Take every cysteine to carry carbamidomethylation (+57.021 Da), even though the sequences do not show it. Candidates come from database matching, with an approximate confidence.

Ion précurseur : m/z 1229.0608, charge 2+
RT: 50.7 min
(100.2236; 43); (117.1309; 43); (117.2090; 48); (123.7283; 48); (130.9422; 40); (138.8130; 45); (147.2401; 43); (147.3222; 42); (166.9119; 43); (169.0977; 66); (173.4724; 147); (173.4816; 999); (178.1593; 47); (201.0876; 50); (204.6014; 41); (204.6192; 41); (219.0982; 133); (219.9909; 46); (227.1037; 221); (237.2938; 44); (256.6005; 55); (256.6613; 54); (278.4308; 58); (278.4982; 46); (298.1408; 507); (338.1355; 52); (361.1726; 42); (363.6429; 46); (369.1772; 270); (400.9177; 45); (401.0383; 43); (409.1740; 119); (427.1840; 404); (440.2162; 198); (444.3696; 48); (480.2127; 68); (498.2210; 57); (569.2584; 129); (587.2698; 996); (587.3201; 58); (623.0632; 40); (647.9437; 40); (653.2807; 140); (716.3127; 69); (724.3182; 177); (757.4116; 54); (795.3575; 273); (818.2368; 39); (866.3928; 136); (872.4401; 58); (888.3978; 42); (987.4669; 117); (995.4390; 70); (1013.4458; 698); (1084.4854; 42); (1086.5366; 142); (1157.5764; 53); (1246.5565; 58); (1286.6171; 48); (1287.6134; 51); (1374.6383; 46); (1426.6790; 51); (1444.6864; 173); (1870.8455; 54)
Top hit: VVSEDKVN(+0.98)DVAESAPAEEPEAAAE, 98%
PTMs: deamidation on N8 | Formula: C102H161N25O45 | Mass error: -0.3 ppm | Share of listed intensity explained: 55% | Bonds covered: 12 of 23 | Organism: Nitratidesulfovibrio vulgaris | Residues whose order the peaks leave open: V1-V7, P15-E17, P19-E20, A23-E24
Fragment assignments:
219.10	y2
361.17	y4
587.27	y6
716.31	y7
1013.45	y10
1084.49	y11
757.41	b7
872.44	b8
987.47	b9
1086.54	b10
1157.58	b11
1286.62	b12
1444.69	b14
201.09	y2-H2O
569.26	y6-H2O
995.44	y10-H2O
1426.68	b14-H2O
298.14	PAE internal
369.18	APAE internal
427.18	PAEE internal
440.22	PEAAA internal
653.28	PAEEPE internal
1287.61	b12 isotope

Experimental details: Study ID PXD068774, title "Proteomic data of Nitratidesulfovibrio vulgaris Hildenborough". The biological source of the sample is Nitratidesulfovibrio vulgaris str. Hildenborough. Conditions of this sample: strain: Hildenborough DSM 644; material: whole cell pellet; treatment: no sulfamethoxazole; dose: 0 µM; medium: hydrogen, acetate, sulfate; time: day 31, late stationary phase; extract: tryptic digest of crude extract. Protease used: trypsin. Acquisition details: instrument Orbitrap Fusion, fragmentation HCD.